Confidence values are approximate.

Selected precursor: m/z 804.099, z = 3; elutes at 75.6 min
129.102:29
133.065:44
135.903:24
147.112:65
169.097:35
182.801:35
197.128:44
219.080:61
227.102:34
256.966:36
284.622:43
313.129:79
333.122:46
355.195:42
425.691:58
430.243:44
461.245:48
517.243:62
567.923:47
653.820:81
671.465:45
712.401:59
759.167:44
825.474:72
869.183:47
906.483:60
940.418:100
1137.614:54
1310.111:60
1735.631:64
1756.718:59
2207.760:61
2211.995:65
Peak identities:
  147.112 y1
  712.401 y6
  825.474 y7
  219.080 b2
  333.122 b3
  517.243 b5
  129.102 y1-H2O
Match: M[+15.9949]ANLAVVGSSAVNGVAQLHSELVK - 0.90
PTMs: oxidation on M1
Calculated mass: 2409.2686 Da
Share of listed intensity explained: 23%
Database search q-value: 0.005
Source protein: Alpha-1,4 glucan phosphorylase (THSYN_21245, A0A2K8UCI9)
Position in protein: 441-464
Precursor neutral mass: 2409.275 Da
Order not shown by the fragments: M1-A2, L4-A5, V6-Q17, H19-V23

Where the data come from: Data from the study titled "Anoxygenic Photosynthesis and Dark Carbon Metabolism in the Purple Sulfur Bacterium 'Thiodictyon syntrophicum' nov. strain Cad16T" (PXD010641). Sample from Candidatus Thiodictyon syntrophicum str. Cad16. Purple sulfur bacterium str. Cad16T cultures were incubated in dialysis bags in the Lake Cadagno chemocline for three months. Samples were taken during day (light) and night (dark) to compare the proteome by label-free quantitative proteomics. Digestion was done with trypsin. Instrument = Q Exactive; fragmentation = HCD.